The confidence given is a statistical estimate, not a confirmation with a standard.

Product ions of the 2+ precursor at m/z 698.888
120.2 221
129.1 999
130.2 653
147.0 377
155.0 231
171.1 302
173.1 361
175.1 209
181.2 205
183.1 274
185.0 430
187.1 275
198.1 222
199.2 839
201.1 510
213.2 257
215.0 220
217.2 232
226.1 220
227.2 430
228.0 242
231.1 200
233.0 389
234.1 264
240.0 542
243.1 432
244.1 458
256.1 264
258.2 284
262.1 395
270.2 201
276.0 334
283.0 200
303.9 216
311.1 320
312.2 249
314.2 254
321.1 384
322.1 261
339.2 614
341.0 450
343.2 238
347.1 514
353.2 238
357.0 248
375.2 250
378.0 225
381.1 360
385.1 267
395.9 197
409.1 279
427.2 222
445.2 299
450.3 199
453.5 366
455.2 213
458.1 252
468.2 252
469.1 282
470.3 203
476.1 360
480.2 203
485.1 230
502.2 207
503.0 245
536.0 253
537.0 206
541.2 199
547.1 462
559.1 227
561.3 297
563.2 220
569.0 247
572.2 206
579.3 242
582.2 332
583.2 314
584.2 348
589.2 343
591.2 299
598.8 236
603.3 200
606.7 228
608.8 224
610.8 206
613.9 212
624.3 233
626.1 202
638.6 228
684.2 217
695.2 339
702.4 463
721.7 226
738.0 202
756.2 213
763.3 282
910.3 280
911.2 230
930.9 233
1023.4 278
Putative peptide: [Ammonia-loss]-QKVENLLLEAEK
Probability: 99%
Other candidates: none found
Modified residues: ammonia loss on the N-terminus | Explained intensity: 20% | Protein: Rho-associated protein kinase 2 (Rock2, Q62868) | Taxon: Rattus norvegicus | Observed mass: 1395.761 Da
Identified fragments:
- y1, 147.0
- y2, 276.0
- y3, 347.1
- y4, 476.1
- y5, 589.2
- y6, 702.4
- y10^2+, 579.3
- b2, 240.0
- b3, 339.2
- b4, 468.2
- b5, 582.2
- b6, 695.2
- y4-18, 458.1
- y5-17, 572.2
- b3-18, 321.1
- a3, 311.1

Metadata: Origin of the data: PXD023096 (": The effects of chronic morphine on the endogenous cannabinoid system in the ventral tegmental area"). The sample was sourced from Rattus norvegicus. The sample: strain: Sprague Dawley; material: ventral tegmental area tissue; extract: RIPA lysate, SDS-PAGE in-gel trypsin digest. Tandem mass spectra were obtained on Orbitrap Fusion Lumos. Fragments were measured at unit resolution, so match them within 0.5 m/z.